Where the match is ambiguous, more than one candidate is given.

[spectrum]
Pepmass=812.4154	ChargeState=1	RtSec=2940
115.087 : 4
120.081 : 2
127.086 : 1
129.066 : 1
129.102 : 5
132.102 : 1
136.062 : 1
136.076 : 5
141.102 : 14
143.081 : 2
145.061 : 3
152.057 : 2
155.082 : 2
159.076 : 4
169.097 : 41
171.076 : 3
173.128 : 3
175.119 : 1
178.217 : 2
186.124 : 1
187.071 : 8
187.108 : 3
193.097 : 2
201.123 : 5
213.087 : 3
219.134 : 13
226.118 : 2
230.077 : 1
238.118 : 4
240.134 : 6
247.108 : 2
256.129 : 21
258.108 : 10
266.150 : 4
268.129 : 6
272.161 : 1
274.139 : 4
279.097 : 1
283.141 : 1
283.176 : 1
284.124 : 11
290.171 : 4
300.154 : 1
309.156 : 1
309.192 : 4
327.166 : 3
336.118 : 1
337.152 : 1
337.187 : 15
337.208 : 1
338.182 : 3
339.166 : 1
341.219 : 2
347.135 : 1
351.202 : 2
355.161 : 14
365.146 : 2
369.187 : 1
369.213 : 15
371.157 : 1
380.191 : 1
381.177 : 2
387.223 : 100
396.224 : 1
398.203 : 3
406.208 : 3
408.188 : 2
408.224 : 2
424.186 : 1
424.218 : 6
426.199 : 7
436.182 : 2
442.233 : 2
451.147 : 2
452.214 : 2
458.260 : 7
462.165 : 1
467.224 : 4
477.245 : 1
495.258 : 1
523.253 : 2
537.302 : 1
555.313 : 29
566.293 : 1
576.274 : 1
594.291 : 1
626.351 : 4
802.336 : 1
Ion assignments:
  132.102 y1
  219.134 y2
  290.171 y3
  387.223 y4
  458.260 y5
  555.313 y6
  626.351 y7
  187.071 b2
  258.108 b3
  355.161 b4
  426.199 b5
  523.253 b6
  594.291 b7
  201.123 y2-H2O
  272.161 y3-H2O
  369.213 y4-H2O
  537.302 y6-H2O
  337.152 b4-H2O
  408.188 b5-H2O
  576.274 b7-H2O
  159.076 a2
  327.166 a4
  398.203 a5
  495.258 a6
  566.293 a7
  115.087 internal AA-CO
  141.102 internal AP-CO
  143.081 internal AA
  169.097 internal AP
  238.118 internal PAS-H2O
  240.134 internal AAP
  256.129 internal PAS
  266.150 internal PAP
  337.187 internal APAP
  424.218 internal PAPAS
Top candidate: DAAPAPASI
How sure: 99%
Not ruled out: none in contention
Theoretical neutral mass: 811.4076 Da
Cleavages seen: 7 of 8
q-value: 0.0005
Protein's organism: Homo sapiens
Measured neutral mass: 811.408 Da

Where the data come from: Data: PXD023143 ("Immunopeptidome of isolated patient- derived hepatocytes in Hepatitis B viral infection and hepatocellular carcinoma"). Species of origin: Homo sapiens. Recorded for this sample: extract: HLA-I bound peptides (immunoprecipitation). Protease treatment was omitted before the peptides were measured. The fragmentation method was HCD, and the measurements were made on Orbitrap Fusion Lumos.